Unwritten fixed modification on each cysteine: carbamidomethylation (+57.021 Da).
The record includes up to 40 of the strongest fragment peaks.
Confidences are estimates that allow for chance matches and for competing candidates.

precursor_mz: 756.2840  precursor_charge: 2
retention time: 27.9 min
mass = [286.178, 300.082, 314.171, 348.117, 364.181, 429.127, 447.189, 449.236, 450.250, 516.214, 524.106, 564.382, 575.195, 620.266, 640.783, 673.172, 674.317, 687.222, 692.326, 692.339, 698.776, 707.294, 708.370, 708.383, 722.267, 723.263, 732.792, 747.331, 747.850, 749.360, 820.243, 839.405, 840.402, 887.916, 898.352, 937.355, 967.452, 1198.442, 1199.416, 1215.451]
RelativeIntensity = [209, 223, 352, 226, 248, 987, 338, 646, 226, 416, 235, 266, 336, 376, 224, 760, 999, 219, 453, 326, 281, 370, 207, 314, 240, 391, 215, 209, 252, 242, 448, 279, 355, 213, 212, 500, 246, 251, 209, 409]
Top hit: VVDYSQFQES(+79.97)DD - 99%
Elemental formula: C61H87N14O29P
Error: +2.2 ppm
Explained intensity: 38%
Backbone bonds with an ion: 4 of 11
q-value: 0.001
From protein: Nuclear ubiquitous casein and cyclin-dependent kinase substrate 1 (NUCKS1, Q9H1E3)
Measured neutral mass: 1510.553 Da
Specificity: one end was not made by the enzyme
Labelled peaks:
y5	673.172
y6	820.243
b3	314.171
b6	692.326
b8	967.452
y5-H3PO4	575.195
y6-H3PO4	722.267
y8-H3PO4	937.355
y10-H3PO4	1215.451
b6-H2O	674.317
a3	286.178
p-H3PO4(2+)	707.294

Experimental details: The material is from Homo sapiens. Experimental condition: strain: HEK293T; material: cell lysate; extract: TiO2 phosphopeptide enrichment. Proteins were proteolysed with trypsin.